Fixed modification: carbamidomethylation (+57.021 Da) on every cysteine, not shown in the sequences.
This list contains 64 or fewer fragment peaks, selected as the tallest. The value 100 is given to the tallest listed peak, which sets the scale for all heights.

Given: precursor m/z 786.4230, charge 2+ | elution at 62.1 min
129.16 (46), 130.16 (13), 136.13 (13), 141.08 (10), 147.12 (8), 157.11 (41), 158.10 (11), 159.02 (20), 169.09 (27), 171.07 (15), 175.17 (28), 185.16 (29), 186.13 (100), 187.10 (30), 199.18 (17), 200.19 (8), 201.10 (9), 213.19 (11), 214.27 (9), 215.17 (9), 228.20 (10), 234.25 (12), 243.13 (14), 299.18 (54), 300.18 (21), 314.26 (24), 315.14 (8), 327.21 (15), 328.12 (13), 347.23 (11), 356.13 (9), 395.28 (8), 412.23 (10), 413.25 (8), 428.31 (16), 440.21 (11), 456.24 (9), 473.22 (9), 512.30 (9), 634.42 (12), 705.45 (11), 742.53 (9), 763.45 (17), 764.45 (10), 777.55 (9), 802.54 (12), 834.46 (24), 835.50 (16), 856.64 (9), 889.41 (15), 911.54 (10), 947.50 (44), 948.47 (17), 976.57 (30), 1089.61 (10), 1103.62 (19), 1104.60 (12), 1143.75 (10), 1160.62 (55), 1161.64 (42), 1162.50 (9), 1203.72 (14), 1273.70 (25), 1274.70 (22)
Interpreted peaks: 175.17: y1; 347.23: y3; 634.42: y6; 763.45: y7; 834.46: y8; 947.50: y9; 1103.62: y11; 1160.62: y12; 1273.70: y13; 186.13: b2; 299.18: b3; 412.23: b4; 157.11: y1-H2O; 228.20: y2-H2O; 169.09: b2-NH3; 395.28: b4-NH3; 777.55: precursor-H2O^2; 764.45: y7 isotope; 835.50: y8 isotope; 948.47: y9 isotope; 1104.60: y11 isotope; 1161.64: y12 isotope; 1274.70: y13 isotope
Call: GQIIGGVLAESAETAR - 99%
Calculated mass: 1570.8315 Da; Mass error: -0.0 ppm; Organism: Mycolicibacterium smegmatis; Neutral mass: 1570.831 Da

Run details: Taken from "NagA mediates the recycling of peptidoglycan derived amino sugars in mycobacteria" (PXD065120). The sample is from Mycolicibacterium smegmatis. Sample details: material: whole cells; medium: Middlebrook 7H9; time: mid-exponential phase (OD600 0.8); genotype: wild type. Protease for the digest: trypsin. Instrument = Orbitrap Fusion. MS2 resolution: low (0.5 m/z tolerance).